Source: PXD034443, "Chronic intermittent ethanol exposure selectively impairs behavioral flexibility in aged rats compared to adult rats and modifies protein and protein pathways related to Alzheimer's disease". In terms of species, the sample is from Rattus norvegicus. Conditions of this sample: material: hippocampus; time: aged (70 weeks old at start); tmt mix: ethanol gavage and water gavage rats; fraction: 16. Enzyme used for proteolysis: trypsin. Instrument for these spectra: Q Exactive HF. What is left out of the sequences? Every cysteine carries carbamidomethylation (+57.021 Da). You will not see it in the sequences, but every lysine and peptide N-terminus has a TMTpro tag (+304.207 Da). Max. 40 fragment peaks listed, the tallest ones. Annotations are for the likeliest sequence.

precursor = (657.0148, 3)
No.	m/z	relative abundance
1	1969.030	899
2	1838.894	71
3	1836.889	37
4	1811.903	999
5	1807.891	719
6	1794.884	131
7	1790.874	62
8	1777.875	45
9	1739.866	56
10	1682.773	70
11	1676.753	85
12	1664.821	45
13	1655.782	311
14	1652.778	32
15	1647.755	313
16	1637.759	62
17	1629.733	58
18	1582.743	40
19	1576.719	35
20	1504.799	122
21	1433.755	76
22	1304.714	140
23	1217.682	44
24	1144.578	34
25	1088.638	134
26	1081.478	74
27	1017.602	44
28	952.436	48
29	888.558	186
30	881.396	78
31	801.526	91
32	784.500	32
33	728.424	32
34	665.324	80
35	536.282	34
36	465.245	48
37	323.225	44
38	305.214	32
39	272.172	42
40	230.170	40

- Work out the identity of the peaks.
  [(272.172, "y2 +PR"), (801.526, "y4 +PK"), (888.558, "y5 +S"), (1017.602, "y6 +E"), (1088.638, "y7 +A"), (1217.682, "y8 +E"), (1304.714, "y9 +S"), (1433.755, "y10 +E"), (1504.799, "y11 +A"), (465.245, "b1 +C"), (536.282, "b2 +A"), (665.324, "b3 +E"), (881.396, "b5 +SE"), (952.436, "b6 +A"), (1081.478, "b7 +E"), (784.500, "y4-NH3"), (1969.030, "prec"), (305.214, "tag ion")]

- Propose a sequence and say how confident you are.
  - CAESEAESPKPR, 99%

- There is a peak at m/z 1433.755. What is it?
  The peak at m/z 1433.755 belongs to y10, i.e. the last 10 residues (ESEAESPKPR), charge 1+.